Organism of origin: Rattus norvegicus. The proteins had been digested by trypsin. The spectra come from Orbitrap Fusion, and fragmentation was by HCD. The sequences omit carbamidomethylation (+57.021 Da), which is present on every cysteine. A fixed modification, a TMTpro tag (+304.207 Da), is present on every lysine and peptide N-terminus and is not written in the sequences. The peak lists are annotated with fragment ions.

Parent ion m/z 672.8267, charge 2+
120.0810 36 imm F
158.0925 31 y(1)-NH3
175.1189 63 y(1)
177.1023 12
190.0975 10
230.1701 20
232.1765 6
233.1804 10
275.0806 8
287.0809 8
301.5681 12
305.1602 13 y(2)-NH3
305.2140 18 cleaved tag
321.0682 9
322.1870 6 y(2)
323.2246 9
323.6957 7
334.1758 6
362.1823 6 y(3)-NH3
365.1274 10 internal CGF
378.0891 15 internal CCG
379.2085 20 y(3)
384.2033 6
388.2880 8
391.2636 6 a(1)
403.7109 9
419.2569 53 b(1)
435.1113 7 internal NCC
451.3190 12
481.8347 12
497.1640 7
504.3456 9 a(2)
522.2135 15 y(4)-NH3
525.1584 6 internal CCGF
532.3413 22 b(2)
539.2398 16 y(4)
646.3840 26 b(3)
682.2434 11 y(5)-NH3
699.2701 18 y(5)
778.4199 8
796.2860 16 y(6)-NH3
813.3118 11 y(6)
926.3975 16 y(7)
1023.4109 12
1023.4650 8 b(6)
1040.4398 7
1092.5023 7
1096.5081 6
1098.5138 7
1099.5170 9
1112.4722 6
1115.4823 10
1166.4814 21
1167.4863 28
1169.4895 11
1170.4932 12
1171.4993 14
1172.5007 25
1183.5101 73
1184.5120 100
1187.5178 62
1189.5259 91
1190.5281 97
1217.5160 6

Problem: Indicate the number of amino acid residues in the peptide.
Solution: 8 residues.

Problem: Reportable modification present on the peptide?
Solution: None.

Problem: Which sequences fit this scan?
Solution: NLNCCGFR, 99%